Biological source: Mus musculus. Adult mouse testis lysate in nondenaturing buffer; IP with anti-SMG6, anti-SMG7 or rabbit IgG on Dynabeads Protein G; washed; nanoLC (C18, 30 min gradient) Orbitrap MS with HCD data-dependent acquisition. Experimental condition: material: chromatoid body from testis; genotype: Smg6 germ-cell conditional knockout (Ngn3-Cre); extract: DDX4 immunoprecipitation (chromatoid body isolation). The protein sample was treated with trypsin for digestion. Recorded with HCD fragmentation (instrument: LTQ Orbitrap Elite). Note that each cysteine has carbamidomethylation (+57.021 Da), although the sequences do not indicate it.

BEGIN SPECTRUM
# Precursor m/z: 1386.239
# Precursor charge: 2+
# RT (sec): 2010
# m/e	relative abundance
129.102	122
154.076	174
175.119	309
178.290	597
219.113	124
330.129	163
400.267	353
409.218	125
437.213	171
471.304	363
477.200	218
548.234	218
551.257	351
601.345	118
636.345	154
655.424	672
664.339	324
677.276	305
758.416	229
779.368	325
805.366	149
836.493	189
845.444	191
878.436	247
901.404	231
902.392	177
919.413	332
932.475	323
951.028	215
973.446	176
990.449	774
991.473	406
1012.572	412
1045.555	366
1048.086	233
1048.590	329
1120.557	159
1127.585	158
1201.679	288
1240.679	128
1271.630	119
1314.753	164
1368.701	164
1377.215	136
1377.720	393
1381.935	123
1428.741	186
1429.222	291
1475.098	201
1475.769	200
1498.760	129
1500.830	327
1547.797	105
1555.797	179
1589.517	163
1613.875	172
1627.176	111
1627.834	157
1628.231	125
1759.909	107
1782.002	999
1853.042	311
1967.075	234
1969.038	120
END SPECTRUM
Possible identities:
1. AFEEAEKNAPAIIFIDELDAIAPKR (prob. 0.99)
Bonds covered: 15 of 24; Taxon: Mus musculus; Residues whose order the peaks leave open: A1-F2, P10-I12, I13-F14, E17-D19, A20-I21, P23-K24
What each peak is: y16 1782.002, b9 990.449, y6 655.424, y9 1012.572, parent-NH3++ 1377.720, y4 471.304, y3 400.267, b8 919.413, y19++ 13C 1048.590, y13 1500.830, y17 1853.042, y1 175.119, b6 677.276, y18 1967.075, y19++ 1048.086, b8-H2O 901.404, b5 548.234, b4 477.200, b8-NH3 902.392, internal EEA 330.129, y10 1127.585, b15-NH3 1627.834, b7 805.366, parent-H2O++ 1377.215, y11 1240.679, b2 219.113, b12 1271.630, b16 1759.909